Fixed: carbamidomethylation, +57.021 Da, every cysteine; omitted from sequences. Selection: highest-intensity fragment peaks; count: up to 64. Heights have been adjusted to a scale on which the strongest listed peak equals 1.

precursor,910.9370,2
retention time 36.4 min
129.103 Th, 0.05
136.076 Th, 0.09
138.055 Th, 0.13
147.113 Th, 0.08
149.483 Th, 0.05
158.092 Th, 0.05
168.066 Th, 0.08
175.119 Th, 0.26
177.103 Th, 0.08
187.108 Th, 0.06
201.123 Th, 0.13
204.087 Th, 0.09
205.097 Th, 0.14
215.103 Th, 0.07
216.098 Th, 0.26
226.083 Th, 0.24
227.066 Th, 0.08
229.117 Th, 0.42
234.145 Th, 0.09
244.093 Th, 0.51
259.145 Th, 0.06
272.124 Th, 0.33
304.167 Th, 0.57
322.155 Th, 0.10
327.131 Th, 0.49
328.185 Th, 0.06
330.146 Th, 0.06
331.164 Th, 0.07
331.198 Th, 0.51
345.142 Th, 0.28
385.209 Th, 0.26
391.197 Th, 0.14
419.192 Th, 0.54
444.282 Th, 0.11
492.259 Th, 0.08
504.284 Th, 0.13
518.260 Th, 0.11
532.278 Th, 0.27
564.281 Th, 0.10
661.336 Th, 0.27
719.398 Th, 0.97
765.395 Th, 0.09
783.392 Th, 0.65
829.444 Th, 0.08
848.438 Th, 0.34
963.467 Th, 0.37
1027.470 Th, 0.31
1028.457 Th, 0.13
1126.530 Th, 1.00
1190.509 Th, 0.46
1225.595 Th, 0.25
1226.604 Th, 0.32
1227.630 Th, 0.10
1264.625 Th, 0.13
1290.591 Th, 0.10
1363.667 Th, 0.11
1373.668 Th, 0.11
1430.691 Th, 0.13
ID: IDVGFVYDEPGHAVM[Oxidation]R (99%)
Intensity explained: 61%
Backbone bonds with an ion: 10 of 15
Source protein: Myoferlin (Myof, Q69ZN7)
Position in protein: 282-297
Order not fixed by the main ion series: I1-D2, D8-E9, P10-H12, A13-V14
Explained peaks: {"y10-CH4SO": 1126.530, "y7-CH4SO": 719.398, "y7": 783.392, "internal-VGF": 304.167, "internal-DVGF": 419.192, "y10": 1190.509, "b2": 229.117, "y9-CH4SO": 963.467, "y8-CH4SO": 848.438, "internal-DVG": 272.124, "y11-CH4SO isotope": 1226.604, "y9": 1027.470, "b5": 532.278, "y1": 175.119, "b4": 385.209, "y11-CH4SO": 1225.595, "a5": 504.284, "a2": 201.123, "y2": 322.155, "imm Y": 136.076, "y4": 492.259, "b3": 328.185, "y1-NH3": 158.092}

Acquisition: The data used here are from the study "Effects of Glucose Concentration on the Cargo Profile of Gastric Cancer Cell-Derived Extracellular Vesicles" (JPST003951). In terms of species, the sample is from Mus musculus. The study asks how glucose availability shapes the cargo of extracellular vesicles released by gastric cancer cells. GAN-KP mouse gastric cancer cells were cultured in normal glucose, high glucose or long-term high glucose (a model of chronic diabetes), and EVs from the conditioned media were profiled by proteomics and transcriptomics. EVs isolated from conditioned media of GAN-KP cells; proteins analysed by LC-MS/MS on a Q Exactive and searched against SwissProt Mus musculus. Sample conditions: strain: GAN-KP gastric cancer cells; material: extracellular vesicles from conditioned medium. Digestion protease: trypsin. Note that the instrument was Q Exactive.